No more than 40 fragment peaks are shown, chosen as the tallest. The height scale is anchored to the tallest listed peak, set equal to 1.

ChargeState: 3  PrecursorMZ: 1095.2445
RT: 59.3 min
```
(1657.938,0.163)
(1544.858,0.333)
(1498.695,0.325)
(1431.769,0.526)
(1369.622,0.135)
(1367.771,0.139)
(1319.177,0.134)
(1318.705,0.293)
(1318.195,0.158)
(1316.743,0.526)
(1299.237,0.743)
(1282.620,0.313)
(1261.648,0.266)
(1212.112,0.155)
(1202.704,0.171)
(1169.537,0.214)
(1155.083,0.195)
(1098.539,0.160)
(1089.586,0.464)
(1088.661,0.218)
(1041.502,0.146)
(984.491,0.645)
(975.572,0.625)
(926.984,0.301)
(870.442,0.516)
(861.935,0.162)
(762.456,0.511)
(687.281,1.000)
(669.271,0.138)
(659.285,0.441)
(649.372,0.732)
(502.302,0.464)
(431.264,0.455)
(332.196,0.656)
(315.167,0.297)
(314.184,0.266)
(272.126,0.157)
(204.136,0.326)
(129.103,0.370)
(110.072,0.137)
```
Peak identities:
y2 204.136
y3 332.196
y4 431.264
y5 502.302
y6 649.372
y7 762.456
y9 975.572
y10 1088.661
y11 1202.704
y12 1316.743
y13 1431.769
y14 1544.858
y15 1657.938
y24^2 1299.237
y25^2 1367.771
b6 687.281
b11 1169.537
b12 1282.620
b14 1498.695
b16^2 870.442
b17^2 926.984
b18^2 984.491
b20^2 1098.539
b21^2 1155.083
b22^2 1212.112
b23^2 1261.648
b24^2 1318.195
y1-H2O 129.103
y3-H2O 314.184
y3-NH3 315.167
b3-H2O 272.126
b6-H2O 669.271
b16-NH3^2 861.935
a6 659.285
imm. H 110.072
b24^2 iso1 1318.705
Proposed peptides:
1) STTMEHPSLGQLSEKLIDNNINVIFAVQGK | 99%
Precursor mass error: +6.0 ppm
Bonds covered: 19 of 29
Protein match: Integrin beta-8 (ITGB8, P26012)
Protein's organism: Homo sapiens
Measured neutral mass: 3282.712 Da
Stretches of unproven order: S1-E5, P7-Q11, S13-E14, G29-K30

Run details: Material from Homo sapiens was analysed. The protease here was trypsin. How were the ions fragmented? By HCD.